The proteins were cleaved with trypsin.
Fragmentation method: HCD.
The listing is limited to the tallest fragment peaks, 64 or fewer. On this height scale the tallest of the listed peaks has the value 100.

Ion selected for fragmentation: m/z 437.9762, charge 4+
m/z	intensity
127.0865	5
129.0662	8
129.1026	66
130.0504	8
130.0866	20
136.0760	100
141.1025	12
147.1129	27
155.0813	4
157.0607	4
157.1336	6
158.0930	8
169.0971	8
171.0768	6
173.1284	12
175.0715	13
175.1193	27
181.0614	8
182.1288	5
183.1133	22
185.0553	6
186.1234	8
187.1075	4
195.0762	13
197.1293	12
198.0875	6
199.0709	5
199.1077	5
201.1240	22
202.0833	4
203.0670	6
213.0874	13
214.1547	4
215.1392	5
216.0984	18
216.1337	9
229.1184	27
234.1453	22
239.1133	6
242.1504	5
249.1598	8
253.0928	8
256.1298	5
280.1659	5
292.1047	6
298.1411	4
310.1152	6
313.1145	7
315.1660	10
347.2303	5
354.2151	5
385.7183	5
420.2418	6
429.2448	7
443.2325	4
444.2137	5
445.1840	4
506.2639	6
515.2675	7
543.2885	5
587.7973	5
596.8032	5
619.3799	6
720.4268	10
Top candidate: LDSQIYGDHTSK[+57.0215]ISK (75%) / other (25%)
Identified fragments: 129.1026 = y1-18, 130.0866 = y1-17, 136.0760 = imm(Y), 147.1129 = y1, 175.0715 = int DS-28, 185.0553 = int DS-18, 198.0875 = int SQ-18, 201.1240 = a2, 203.0670 = int DS, 214.1547 = int QI-28, 216.0984 = int SQ, 216.1337 = y2-18, 229.1184 = b2, 234.1453 = y2, 239.1133 = int HT, 242.1504 = int QI, 253.0928 = int DH, 298.1411 = b3-18, 310.1152 = int GDH, 347.2303 = y3, 420.2418 = y7-18^2, 429.2448 = y7^2, 444.2137 = b4, 506.2639 = y9-18^2, 515.2675 = y9^2, 587.7973 = y10-18^2, 596.8032 = y10^2, 619.3799 = y5, 720.4268 = y6